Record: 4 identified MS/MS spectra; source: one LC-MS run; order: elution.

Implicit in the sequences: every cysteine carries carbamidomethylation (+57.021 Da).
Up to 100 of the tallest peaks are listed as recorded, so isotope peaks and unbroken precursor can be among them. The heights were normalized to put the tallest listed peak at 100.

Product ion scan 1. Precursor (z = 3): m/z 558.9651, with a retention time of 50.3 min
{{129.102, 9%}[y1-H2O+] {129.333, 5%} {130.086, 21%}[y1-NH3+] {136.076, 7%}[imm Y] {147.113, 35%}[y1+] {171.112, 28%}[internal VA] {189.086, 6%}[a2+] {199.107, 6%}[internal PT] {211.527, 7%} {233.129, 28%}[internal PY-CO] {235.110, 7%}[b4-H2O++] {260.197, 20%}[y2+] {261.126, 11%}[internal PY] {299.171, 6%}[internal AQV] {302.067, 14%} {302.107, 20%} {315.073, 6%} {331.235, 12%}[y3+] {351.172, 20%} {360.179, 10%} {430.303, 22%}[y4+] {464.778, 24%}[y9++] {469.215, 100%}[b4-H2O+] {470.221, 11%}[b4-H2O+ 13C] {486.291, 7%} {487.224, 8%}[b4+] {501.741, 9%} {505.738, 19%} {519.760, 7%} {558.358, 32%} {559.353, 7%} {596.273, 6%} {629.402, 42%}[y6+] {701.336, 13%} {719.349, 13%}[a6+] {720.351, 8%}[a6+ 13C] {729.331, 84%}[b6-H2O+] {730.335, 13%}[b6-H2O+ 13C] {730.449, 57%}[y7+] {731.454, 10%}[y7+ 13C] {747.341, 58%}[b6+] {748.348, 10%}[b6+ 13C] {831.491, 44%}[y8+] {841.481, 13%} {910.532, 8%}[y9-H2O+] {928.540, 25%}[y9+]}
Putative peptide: ESNRPYPTTAQVALK
Conf.: 99%
Formula: C73H119N21O24; Calculated monoisotopic mass: 1673.8737 Da; Protein's organism: Liquorilactobacillus hordei

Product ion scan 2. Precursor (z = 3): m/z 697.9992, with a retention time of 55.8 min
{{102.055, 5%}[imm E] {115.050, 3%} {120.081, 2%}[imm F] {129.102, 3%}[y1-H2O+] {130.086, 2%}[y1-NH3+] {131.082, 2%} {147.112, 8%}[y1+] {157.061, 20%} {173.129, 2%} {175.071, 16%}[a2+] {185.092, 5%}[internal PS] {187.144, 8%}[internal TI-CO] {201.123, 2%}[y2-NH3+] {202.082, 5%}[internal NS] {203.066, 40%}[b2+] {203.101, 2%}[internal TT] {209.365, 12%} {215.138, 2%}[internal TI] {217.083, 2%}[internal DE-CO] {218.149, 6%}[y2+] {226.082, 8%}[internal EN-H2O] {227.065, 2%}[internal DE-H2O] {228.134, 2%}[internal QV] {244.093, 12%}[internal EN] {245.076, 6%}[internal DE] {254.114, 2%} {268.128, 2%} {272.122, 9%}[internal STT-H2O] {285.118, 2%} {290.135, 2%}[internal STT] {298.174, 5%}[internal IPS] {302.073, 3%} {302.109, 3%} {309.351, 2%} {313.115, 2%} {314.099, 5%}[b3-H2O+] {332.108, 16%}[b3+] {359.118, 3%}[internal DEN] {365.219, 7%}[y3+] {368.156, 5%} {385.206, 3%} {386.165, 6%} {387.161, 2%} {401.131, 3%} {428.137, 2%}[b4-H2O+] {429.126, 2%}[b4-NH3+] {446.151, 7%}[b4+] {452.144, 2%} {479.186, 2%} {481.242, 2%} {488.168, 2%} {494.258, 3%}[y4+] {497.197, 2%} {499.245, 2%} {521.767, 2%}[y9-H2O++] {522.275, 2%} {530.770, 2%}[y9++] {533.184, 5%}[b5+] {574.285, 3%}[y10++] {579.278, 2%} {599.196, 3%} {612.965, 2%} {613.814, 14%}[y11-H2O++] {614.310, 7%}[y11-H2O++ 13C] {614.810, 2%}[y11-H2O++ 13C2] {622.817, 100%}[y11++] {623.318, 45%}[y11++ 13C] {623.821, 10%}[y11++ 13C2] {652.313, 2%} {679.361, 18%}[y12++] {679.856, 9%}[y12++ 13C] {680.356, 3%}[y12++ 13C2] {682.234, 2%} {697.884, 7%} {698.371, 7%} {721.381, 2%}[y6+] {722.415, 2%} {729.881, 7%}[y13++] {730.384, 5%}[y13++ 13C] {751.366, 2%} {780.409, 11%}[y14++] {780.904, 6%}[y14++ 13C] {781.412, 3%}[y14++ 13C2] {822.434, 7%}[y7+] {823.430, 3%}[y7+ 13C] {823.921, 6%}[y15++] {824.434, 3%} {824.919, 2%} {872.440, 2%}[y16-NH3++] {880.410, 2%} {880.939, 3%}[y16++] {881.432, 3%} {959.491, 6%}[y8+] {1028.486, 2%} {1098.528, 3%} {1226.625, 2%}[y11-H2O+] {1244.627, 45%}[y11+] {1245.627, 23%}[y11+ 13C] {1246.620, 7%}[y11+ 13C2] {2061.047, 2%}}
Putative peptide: SDENSTTIPSTHTQVEFAK
Conf.: 99%
Formula: C88H138N24O35; Calculated monoisotopic mass: 2090.9756 Da; Protein's organism: Liquorilactobacillus hordei

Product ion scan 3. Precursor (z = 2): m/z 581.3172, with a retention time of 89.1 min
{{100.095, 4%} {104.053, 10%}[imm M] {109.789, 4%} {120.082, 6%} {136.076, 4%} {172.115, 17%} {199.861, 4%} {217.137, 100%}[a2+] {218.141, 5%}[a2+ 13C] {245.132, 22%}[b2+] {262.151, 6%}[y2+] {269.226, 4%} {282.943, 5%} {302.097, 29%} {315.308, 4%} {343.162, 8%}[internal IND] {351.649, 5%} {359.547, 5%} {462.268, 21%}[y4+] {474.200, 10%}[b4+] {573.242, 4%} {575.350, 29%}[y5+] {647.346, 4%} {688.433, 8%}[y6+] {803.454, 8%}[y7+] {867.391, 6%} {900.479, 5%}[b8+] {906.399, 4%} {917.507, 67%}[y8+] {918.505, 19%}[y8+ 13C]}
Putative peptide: MINDLLSLSR
Conf.: 99%
Formula: C49H88N14O16S; Calculated monoisotopic mass: 1160.6223 Da; Protein's organism: Liquorilactobacillus hordei

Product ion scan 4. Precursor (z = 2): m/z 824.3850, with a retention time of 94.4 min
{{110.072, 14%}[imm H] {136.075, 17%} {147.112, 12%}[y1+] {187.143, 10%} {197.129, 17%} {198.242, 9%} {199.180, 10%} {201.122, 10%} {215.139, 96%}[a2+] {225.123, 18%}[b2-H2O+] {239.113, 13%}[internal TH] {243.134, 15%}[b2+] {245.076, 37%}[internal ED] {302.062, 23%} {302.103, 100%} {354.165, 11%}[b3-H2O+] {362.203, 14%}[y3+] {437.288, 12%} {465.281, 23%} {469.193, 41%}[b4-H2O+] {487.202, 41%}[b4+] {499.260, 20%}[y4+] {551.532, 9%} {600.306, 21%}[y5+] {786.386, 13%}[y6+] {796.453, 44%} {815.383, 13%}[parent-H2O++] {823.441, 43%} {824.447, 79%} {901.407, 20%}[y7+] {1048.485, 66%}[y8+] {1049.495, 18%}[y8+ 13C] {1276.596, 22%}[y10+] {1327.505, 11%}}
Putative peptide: EIEDIFDWTHTNK
Conf.: 99%
Formula: C74H106N18O25; Calculated monoisotopic mass: 1646.7577 Da; Protein's organism: Liquorilactobacillus hordei

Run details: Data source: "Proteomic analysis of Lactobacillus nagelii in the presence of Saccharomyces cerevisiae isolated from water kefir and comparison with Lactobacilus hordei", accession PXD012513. Sample conditions: organism: Liquorilactobacillus hordei; strain: TMW 1.1822; material: whole culture cells; treatment: none (single culture); time: 10 hour; medium: water kefir medium. The proteins underwent trypsin digestion. Fragmentation by HCD; spectra measured on Q Exactive HF.